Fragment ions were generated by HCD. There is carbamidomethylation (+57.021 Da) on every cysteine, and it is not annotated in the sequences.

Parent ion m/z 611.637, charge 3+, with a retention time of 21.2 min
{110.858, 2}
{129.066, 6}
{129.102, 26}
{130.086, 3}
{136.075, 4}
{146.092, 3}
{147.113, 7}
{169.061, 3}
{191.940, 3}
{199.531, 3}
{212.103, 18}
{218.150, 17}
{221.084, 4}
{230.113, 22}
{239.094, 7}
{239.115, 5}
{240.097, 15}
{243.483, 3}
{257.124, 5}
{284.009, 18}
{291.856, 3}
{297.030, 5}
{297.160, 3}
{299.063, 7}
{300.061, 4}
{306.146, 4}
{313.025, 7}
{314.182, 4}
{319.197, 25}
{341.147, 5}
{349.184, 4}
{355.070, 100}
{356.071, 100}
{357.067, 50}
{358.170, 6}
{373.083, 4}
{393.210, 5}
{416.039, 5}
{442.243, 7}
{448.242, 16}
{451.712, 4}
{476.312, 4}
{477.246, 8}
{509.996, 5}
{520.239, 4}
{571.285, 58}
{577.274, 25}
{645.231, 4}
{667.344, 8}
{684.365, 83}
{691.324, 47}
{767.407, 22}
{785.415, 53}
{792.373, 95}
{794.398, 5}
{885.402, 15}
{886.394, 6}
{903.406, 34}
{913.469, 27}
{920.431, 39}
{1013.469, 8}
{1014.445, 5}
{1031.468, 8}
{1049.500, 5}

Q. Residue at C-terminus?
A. Lysine, i.e. K.

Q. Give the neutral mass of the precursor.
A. First m/z − 1.00728, then × 3: 1831.889 Da.

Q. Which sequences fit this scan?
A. KGQQELTQQTNEETAK (0.99)

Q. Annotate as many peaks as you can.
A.
* 129.102 = y1-H2O
* 130.086 = y1-NH3
* 147.113 = y1
* 212.103 = internal TQ-H2O
* 218.150 = y2
* 230.113 = internal TQ
* 257.124 = internal QQ
* 297.160 = b3-NH3
* 314.182 = b3
* 319.197 = y3
* 358.170 = internal TQQ
* 393.210 = b7^2+
* 442.243 = b4
* 448.242 = y4
* 451.712 = y8-H2O^2+
* 571.285 = b5
* 577.274 = y5
* 667.344 = b6-NH3
* 684.365 = b6
* 691.324 = y6
* 767.407 = b7-H2O
* 785.415 = b7
* 792.373 = y7
* 903.406 = y8-NH3
* 913.469 = b8
* 920.431 = y8
* 1031.468 = y9-NH3